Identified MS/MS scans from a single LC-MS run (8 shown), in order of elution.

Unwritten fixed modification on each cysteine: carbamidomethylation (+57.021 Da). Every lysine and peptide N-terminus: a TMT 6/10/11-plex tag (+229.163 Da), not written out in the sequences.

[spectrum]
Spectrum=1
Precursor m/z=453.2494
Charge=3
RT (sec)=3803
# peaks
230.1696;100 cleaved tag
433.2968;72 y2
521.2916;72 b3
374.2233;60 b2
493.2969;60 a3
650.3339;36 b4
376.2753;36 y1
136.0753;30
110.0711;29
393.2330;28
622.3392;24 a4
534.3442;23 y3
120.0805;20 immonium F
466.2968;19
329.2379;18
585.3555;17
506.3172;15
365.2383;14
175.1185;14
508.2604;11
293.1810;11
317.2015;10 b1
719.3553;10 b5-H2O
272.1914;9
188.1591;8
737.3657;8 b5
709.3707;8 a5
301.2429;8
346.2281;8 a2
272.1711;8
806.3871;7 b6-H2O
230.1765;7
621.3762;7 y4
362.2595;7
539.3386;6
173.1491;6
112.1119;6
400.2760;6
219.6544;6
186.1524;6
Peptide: SGFESSTGK
Posterior probability: 0.99
Other contenders: none

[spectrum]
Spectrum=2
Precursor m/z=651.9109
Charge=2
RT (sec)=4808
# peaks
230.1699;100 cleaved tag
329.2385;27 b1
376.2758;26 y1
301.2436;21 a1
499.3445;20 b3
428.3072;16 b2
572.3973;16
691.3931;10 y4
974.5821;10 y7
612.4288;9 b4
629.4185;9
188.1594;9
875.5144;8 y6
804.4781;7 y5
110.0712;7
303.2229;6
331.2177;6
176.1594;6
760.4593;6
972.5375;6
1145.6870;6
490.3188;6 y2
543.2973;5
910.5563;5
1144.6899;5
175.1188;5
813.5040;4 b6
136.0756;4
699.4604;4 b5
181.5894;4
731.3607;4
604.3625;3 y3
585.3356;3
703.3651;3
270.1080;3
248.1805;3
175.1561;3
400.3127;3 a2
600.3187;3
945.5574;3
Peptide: VVALSNNK
Posterior probability: 0.99
Other contenders: none

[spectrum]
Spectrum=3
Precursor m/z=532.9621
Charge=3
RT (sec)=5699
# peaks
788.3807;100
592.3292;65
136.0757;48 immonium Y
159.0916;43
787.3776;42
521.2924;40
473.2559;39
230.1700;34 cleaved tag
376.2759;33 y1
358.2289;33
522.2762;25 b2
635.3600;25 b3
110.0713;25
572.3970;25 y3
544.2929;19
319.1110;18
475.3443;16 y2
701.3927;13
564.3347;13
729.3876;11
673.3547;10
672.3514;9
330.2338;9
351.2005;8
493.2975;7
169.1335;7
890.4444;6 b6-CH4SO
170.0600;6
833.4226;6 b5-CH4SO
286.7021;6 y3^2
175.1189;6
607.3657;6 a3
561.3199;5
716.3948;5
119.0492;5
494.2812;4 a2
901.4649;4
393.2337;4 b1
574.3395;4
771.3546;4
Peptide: YEIM(ox)DGAPVK
Posterior probability: 0.99
Other contenders: none

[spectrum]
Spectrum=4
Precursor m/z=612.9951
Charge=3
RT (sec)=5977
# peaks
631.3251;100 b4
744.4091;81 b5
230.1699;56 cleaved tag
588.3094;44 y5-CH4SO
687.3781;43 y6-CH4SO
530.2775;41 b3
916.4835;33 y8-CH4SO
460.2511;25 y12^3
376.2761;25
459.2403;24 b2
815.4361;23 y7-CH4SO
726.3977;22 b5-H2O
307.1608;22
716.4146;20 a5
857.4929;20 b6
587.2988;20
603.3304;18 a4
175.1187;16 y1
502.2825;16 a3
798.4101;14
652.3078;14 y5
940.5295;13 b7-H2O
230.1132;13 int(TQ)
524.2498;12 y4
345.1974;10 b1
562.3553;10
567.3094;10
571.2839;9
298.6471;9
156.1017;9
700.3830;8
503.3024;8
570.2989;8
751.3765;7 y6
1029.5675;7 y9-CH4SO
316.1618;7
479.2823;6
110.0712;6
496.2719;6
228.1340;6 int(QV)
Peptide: DNATLLTQVQTTM(ox)R
Posterior probability: 0.99
Other contenders: none

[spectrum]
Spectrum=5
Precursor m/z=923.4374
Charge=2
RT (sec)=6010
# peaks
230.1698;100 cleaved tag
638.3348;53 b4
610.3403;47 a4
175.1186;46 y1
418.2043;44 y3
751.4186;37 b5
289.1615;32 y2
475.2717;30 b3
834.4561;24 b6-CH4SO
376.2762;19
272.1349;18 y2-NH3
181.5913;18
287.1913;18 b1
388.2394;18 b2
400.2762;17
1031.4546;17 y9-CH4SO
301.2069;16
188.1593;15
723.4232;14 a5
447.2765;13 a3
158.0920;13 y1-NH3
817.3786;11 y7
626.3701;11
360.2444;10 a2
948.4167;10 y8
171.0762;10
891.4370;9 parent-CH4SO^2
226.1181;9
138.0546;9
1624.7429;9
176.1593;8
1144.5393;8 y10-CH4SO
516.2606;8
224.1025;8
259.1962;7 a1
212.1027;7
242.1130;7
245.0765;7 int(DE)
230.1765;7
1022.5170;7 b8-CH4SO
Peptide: GTSYLM(ox)MGQVDENR
Posterior probability: 0.95
Other contenders: GTSYLMM(ox)GQVDENR [0.05]
The fragments leave the site open.

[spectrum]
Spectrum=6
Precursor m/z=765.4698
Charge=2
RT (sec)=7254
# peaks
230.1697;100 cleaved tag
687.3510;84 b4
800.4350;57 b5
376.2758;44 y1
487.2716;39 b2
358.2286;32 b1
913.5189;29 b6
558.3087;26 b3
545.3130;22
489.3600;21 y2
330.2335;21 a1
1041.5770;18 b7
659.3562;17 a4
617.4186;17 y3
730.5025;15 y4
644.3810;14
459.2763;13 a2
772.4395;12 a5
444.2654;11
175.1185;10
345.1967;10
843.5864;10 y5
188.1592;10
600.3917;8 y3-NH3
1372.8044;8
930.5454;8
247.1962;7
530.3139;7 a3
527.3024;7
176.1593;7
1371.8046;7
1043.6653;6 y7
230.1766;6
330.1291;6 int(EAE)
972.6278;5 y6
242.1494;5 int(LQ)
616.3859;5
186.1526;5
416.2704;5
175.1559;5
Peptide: QEAELLQLK
Posterior probability: 0.99
Other contenders: none

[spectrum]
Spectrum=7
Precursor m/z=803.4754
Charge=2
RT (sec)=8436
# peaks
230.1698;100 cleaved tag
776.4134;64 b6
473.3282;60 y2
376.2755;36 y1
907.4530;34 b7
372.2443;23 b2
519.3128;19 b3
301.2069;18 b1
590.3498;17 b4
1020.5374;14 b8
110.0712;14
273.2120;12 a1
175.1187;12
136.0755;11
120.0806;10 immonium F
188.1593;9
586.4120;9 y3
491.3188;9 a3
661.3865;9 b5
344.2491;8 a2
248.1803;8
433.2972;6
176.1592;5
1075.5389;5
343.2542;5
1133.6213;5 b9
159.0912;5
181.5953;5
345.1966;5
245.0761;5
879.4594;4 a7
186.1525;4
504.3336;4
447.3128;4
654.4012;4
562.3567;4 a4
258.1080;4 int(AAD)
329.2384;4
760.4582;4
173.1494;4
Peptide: AAFAADMILPK
Posterior probability: 0.99
Other contenders: none

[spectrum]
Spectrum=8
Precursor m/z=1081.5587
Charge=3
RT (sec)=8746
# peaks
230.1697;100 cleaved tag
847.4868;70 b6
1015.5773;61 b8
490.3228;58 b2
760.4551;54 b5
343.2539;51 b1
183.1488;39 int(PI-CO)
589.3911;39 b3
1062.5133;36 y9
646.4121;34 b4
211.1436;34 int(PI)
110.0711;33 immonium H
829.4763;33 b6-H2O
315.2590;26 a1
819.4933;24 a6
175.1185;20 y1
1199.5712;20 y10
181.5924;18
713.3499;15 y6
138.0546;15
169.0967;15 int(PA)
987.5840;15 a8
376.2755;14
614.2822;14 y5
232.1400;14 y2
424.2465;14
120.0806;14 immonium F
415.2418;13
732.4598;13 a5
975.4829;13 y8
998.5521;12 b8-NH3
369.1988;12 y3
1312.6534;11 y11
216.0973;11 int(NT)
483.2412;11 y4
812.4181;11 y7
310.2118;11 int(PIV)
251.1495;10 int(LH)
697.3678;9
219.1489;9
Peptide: IFVGNSPAPIVFENTDLHSYVVMNHGR
Posterior probability: 0.99
Other contenders: none

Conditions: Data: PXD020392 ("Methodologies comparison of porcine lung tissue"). The sample was taken from Sus scrofa domesticus. Experimental condition: material: lung tissue; tmt mix: control and hydrogen sulfide inhalation lung samples; fraction: fraction 4. The peptides come from proteins digested with trypsin. Mass spectrometer: Orbitrap Fusion Lumos. Fragmentation method: HCD.